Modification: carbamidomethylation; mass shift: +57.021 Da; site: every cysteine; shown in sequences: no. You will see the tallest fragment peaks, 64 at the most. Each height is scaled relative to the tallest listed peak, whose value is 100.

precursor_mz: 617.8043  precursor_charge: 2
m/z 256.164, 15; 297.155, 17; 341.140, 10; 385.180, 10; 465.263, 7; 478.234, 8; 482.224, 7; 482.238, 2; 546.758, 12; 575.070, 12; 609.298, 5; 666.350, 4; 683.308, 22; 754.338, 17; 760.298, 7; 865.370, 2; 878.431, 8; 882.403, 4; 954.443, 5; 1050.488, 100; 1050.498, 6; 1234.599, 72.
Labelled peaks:
  297.155 int. PAQ
  385.180 int. AQAN
  482.238 int. PAQAN
  609.298 prec-NH3^2+
  666.350 b7
  683.308 y5
  754.338 y6
  865.370 y7-NH3
  882.403 y7
  1050.488 y9
Sequence: LAPAQANPCHR [strong]
PTMs: only the fixed ones
Elemental formula: C51H83N19O15S
Theoretical neutral mass: 1233.6037 Da
Error: -7.8 ppm
Cleavages seen: 5 of 10
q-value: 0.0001
Protein: Chloramphenicol acetyltransferase (Amuc_0333, B2UMW6)

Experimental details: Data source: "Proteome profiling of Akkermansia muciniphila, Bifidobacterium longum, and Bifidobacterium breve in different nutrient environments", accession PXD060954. Source organism: Akkermansia muciniphila ATCC BAA-835. Recorded for this sample: strain: ATCC BAA-835; treatment: monoculture; medium: BHI base medium; material: cell pellet; time: 24 h. The proteins were cleaved with trypsin. Spectra were acquired on timsTOF Pro.